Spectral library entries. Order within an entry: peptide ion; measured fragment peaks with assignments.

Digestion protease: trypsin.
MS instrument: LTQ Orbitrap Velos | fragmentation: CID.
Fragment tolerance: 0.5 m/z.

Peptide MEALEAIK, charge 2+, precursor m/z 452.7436
171.13 28
188.05 47
199.07 32
233.04 149 a(2)
243.07 27 b(2)-H2O
244.10 32
260.35 24 y(2)
261.09 261 b(2)
322.78 22
331.29 27 y(3)
332.16 73 b(3)
381.32 27
393.22 42
395.66 33
400.18 23
412.39 36
417.26 26
424.32 34
425.34 23
428.85 108
430.22 44
431.39 31
433.25 27
434.44 80
435.22 63
436.09 32
438.34 42
440.57 30
441.35 24
442.60 40
443.57 175 prec-H2O^2
444.30 112
460.29 40 y(4)
464.29 76
531.35 30
545.97 29
546.89 22
548.27 23
549.16 75
549.88 45
556.45 22
564.50 36
572.46 22
573.40 109 y(5)
574.40 26
576.66 24
577.46 71
578.88 239
612.58 25
613.47 25
622.44 177
627.51 98
628.54 24
633.03 28
644.44 999 y(6)
645.41 168
691.45 34
704.40 125
705.42 69
706.41 24
758.39 29 b(7)
773.48 293 y(7)
774.46 53 y(7) iso1
780.40 49
Confidence: very strong